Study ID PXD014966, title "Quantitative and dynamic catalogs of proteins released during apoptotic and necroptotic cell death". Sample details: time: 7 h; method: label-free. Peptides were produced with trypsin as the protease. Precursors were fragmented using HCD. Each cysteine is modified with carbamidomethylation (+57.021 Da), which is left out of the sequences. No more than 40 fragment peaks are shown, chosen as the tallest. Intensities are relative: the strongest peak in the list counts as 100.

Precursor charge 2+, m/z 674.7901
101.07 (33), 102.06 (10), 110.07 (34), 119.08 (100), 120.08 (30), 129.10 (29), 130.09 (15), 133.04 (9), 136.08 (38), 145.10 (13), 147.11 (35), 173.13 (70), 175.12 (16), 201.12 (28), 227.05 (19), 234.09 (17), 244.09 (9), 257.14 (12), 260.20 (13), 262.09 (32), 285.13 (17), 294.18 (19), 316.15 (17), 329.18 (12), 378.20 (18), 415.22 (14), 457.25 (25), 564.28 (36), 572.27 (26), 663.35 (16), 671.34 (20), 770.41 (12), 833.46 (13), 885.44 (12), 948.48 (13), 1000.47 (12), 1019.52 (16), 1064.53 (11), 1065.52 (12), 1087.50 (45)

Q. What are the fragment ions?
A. 147.11 = y1+, 294.18 = y2+, 457.25 = y3+, 572.27 = y4+, 671.34 = y5+, 770.41 = y6+, 885.44 = y7+, 1000.47 = y8+, 1087.50 = y9+, 262.09 = b2+, 129.10 = y1-H2O+, 130.09 = y1-NH3+, 234.09 = a2+, 120.08 = immonium F, 133.04 = immonium C(cam), 136.08 = immonium Y

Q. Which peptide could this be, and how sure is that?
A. TCSDDVVDYFK, very high, 99%
Likely also present: SIQADGLVWGSSK, charge 2, m/z 674.35; its peaks: 201.12 = b2+, 329.18 = b3+, 564.28 = y5+, 663.35 = y6+, 833.46 = y8+, 948.48 = y9+, 1019.52 = y10+